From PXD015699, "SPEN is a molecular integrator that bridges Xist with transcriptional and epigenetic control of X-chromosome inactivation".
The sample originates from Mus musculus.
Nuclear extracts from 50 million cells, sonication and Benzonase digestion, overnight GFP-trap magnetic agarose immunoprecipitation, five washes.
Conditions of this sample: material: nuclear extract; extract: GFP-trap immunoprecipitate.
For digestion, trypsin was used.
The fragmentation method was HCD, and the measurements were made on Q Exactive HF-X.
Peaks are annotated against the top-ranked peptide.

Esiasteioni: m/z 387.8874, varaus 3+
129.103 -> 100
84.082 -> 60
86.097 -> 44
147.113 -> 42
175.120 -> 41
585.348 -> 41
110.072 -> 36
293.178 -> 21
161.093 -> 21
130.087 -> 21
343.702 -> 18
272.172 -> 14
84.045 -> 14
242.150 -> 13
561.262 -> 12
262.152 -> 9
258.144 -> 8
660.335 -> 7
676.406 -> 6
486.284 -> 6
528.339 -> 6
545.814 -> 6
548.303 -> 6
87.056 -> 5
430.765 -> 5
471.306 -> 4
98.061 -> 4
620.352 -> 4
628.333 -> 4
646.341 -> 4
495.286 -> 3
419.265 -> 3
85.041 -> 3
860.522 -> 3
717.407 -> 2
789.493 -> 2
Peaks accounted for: y1 +K at 147.113 | y4 +SGK at 419.265 | y5 +E at 548.303 | y6 +K at 676.406 | y7 +I at 789.493 | y8 +A at 860.522 | y8^2 at 430.765 | y9^2 +E at 495.286 | y10^2 +T at 545.814 | y1-18 at 129.103 | y1-17 at 130.087 | y9-18^2 at 486.284 | imm E-18 at 84.045 | imm K-17 at 84.082 | imm L/I at 86.097
Best candidate: ATEAIKESGKK [0.99]
Mods: none
Formula: C49H88N14O18
Calculated mass: 1160.6401 Da
Precursor mass error: +0.2 ppm
Matched intensity: 53%
From protein: Treacle protein (Tcof1, O08784)
Protein positions: 1174-1184
Protein's organism: Mus musculus